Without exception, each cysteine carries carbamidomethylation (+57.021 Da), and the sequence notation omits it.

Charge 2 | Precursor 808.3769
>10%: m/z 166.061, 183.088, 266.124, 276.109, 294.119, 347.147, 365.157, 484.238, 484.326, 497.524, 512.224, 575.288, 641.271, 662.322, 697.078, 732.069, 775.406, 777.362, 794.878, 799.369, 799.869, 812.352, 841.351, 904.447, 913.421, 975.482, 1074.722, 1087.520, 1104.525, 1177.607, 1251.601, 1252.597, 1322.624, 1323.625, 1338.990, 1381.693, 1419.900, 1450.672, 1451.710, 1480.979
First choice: [+27.9949]-HQAFEAELSANQSR (good)
Formula: C67H102N22O25
Mass error: +0.4 ppm
Explained intensity: 72%
Bond coverage: 9 of 13
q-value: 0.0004
Taxon: Mus musculus
Precursor neutral mass: 1614.739 Da
Residues whose order the peaks leave open: A10-R14
Matched peaks: b3 365.157, b2 294.119, y11 M+1 1252.597, y10 1104.525, precursor-NH3^2 799.869, y9 975.482, y7 775.406, y11 1251.601, y6 662.322, y12 1322.624, y8 904.447, b4 512.224, b1 166.061, a2 266.124, b5 641.271, precursor-H2O^2 799.369, b7 841.351, b2-H2O 276.109, b3-H2O 347.147, y5 575.288

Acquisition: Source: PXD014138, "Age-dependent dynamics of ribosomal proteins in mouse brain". The sample comes from Mus musculus. Experimental condition: strain: CD-1 IGS. Peptides were generated by digestion with trypsin. Data acquired on Orbitrap Fusion.